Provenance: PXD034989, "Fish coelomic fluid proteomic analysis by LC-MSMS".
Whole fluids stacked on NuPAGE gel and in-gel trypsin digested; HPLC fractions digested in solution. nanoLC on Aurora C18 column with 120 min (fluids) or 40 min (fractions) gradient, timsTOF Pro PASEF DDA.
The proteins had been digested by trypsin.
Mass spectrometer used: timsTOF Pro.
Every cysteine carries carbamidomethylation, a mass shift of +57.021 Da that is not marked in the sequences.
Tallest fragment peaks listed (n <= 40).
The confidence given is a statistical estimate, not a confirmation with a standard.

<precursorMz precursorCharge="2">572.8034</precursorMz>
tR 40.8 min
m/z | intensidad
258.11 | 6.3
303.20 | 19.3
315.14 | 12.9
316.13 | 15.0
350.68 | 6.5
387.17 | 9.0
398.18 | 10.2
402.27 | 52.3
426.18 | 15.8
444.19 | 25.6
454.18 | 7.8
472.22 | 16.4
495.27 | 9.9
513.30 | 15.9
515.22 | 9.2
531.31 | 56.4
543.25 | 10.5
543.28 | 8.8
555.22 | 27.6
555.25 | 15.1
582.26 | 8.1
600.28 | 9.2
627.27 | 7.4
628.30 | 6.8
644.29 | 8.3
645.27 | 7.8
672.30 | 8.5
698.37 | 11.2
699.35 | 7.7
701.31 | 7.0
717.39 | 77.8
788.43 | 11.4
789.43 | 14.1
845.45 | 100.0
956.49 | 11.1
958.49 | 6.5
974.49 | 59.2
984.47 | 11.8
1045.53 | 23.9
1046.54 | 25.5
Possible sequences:
#1 VAEGAWEVGVK 0.99
Mods: none | Formula: C52H81N13O16 | Theoretical neutral mass: 1143.5924 Da | Precursor mass error: -0.2 ppm | Measured neutral mass: 1143.592 Da | Order not shown by the fragments: G9-K11
Annotation:
y8 845.45
y6 717.39
y9 974.49
y5 531.31
y4 402.27
internal EGAW 444.19
y10+i 1046.54
y10 1045.53
y3 303.20
internal WEVG 472.22
y5-H2O 513.30
internal WE 316.13
internal GAW 315.14
y7 788.43
y9-H2O 956.49
internal AWE 387.17
y6-NH3²⁺ 350.68
internal AEG 258.11